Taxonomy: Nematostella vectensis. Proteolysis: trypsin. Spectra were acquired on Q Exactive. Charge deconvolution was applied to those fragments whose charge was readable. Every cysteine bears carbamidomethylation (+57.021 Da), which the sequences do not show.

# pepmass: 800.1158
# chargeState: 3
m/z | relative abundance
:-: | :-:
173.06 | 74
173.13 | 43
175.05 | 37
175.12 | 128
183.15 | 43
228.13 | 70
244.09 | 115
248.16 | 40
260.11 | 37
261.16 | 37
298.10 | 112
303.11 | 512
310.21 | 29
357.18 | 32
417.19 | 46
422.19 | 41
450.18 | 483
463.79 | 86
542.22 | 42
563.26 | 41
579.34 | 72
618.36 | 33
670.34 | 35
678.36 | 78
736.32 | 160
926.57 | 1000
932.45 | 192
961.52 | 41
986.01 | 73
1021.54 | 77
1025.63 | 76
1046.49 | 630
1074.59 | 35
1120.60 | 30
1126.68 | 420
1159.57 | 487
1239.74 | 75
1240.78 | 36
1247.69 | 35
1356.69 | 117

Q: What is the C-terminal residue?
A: Arginine, written R.

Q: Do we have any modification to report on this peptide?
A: No modifications to list.

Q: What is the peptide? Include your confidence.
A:
* CHPFPPPVNLITVPLSLLLDR	firm, 99%

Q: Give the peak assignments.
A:
y1 +R 175.12
y8 926.57
y8(2+) 463.79
y9 +V 1025.63
y10 +T 1126.68
b2 +CH 298.10
b4 +PF 542.22
b6 +PP 736.32
b7(2+) +P 417.19
b8 +V 932.45
b9 +N 1046.49
b10 +L 1159.57
b12-17 1356.69
b12-18(2+) 678.36
NL internal 228.13
VPL internal 310.21
PPPVNL internal 618.36

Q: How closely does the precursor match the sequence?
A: The expected m/z is 800.1154, making the error +0.5 ppm.

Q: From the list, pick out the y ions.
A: y1, y8, y9 and y10.

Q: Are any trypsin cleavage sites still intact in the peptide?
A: No site was missed.

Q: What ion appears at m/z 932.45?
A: The ion at m/z 932.45 is b8, corresponding to the first 8 residues (CHPFPPPV), charge 1+.